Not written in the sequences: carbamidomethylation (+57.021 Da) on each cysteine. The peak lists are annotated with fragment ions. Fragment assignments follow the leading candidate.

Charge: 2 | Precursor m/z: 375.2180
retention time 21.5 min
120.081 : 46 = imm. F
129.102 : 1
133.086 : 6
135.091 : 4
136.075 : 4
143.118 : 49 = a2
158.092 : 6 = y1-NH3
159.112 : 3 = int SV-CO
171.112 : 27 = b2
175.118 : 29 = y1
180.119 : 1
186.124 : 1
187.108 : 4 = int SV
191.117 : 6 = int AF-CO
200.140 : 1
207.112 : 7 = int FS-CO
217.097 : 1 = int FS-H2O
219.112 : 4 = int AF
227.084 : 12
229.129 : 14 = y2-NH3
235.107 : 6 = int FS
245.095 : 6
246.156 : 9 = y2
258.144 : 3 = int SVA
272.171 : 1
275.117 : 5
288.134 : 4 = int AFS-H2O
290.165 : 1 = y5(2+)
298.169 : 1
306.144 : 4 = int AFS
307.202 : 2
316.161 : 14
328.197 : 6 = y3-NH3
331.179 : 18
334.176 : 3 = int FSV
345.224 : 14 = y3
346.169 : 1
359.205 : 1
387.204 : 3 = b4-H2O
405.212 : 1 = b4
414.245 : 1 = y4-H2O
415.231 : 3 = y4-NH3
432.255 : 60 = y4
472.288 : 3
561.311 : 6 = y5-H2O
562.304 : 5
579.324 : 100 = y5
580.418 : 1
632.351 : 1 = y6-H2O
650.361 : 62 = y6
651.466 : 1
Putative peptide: VAFSVAR (99%)
Modified residues: none | Molecular formula: C34H56N10O9 | Calculated mass: 748.4232 Da | Bonds covered: 6 of 6 | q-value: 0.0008 | Protein's organism: Homo sapiens | Measured neutral mass: 748.421 Da

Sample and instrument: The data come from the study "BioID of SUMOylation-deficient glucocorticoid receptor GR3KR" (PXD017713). The sample derives from Homo sapiens. Sample conditions: strain: Flp-In 293 T-REx; material: cells; genotype: BirA*-GR3KR SUMOylation-deficient glucocorticoid receptor (K277,293,703R), tetracycline-inducible; treatment: dexamethasone; time: 6 h; extract: Strep-Tactin biotin pull-down. The enzyme used for digestion was trypsin. Tandem mass spectra were obtained on LTQ Orbitrap Elite by means of HCD fragmentation.